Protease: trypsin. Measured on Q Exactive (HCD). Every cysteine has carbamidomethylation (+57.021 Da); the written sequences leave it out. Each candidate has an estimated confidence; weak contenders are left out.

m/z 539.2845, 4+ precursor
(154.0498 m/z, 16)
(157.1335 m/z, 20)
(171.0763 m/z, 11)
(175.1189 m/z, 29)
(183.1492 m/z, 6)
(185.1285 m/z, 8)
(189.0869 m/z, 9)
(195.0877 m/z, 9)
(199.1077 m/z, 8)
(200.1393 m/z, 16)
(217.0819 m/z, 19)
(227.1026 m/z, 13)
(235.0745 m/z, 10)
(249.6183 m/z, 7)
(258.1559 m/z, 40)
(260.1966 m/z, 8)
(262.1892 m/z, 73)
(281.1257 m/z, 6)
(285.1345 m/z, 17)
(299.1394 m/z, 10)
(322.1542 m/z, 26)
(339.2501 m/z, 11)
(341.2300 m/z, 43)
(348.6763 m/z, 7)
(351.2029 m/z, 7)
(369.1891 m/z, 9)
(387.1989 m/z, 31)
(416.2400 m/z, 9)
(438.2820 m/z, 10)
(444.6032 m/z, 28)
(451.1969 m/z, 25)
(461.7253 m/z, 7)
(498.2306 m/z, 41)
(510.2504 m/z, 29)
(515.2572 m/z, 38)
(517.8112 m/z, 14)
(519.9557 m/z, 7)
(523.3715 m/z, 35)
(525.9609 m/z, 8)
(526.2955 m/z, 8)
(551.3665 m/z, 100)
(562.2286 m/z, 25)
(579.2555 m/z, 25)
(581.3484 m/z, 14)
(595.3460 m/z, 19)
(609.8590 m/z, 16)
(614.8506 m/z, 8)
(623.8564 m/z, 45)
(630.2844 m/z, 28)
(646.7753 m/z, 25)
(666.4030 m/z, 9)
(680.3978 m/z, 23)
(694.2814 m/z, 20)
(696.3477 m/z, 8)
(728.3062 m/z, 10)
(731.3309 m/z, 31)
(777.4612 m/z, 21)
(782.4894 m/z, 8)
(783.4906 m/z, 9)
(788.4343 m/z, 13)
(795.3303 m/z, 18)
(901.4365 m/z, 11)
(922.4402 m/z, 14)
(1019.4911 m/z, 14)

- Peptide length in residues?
  The peptide has 18 residues.

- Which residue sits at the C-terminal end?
  Arginine, written R.

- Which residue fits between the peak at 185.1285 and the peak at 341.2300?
  Observed difference: 156.1015. Matching residue: arginine (R). Residue mass: 156.1011.

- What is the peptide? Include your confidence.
  ALRPLPEKFHGLTDQEM(ox)R [99%]

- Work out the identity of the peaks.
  {"175.1189": "y1", "322.1542": "y2", "451.1969": "y3", "579.2555": "y4", "694.2814": "y5", "795.3303": "y6", "185.1285": "b2", "341.2300": "b3", "438.2820": "b4", "551.3665": "b5", "777.4612": "b7", "595.3460": "b10++", "623.8564": "b11++", "416.2400": "b11+++", "680.3978": "b12++", "788.4343": "b14++", "525.9609": "b14+++", "258.1559": "y2-CH4SO", "387.1989": "y3-CH4SO", "515.2572": "y4-CH4SO", "562.2286": "y4-NH3", "281.1257": "y4-H2O++", "630.2844": "y5-CH4SO", "731.3309": "y6-CH4SO", "901.4365": "y8-CH4SO", "517.8112": "b9-H2O++", "614.8506": "b11-H2O++", "157.1335": "a2", "523.3715": "a5", "189.0869": "int(TD-CO)", "195.0877": "int(HG)", "199.1077": "int(PE-CO)", "217.0819": "int(TD)", "227.1026": "int(PE)", "285.1345": "int(FH)", "696.3477": "int(PEKFHG)", "526.2955": "b14+++ iso1"}

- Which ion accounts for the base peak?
  At m/z 551.3665: b5, corresponding to the first 5 residues (ALRPL), charge 1+.

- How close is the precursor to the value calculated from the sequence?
  The theoretical value, m/z 539.2836, yields a relative error of +1.7 ppm.